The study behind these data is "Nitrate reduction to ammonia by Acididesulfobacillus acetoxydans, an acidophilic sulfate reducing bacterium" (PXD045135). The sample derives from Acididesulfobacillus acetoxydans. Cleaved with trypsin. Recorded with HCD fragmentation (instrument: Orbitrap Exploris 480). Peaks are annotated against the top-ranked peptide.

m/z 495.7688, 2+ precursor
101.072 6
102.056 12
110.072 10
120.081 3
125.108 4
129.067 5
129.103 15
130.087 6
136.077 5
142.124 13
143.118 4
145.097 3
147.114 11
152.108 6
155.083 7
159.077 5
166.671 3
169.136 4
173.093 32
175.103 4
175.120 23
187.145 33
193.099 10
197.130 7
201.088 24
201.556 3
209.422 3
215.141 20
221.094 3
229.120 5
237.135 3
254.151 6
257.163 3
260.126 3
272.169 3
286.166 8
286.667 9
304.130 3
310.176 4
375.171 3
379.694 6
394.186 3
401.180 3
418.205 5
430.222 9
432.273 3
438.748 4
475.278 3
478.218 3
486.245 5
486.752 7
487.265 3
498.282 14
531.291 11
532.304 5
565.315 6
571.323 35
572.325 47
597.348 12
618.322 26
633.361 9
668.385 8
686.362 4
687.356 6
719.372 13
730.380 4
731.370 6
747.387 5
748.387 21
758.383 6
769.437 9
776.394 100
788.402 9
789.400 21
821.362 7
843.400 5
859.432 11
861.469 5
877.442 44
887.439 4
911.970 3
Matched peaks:
776.394	y7
877.442	y8
187.145	a2
618.322	y5
215.141	b2
719.372	y6
531.291	y4
859.432	y8-H2O
430.222	y8-H2O^2
197.130	b2-H2O
379.694	y7-H2O^2
101.072	imm(Q)
254.151	b3-H2O
758.383	y7-H2O
129.067	y1-H2O
418.205	y3
260.126	internal TGT
401.180	y3-NH3
ID: LTGTSLRDQ - 99%
Mods: none | Precursor mass error: +8.9 ppm | Explained intensity: 37% | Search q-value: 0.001 | Order not shown by the fragments: R7-Q9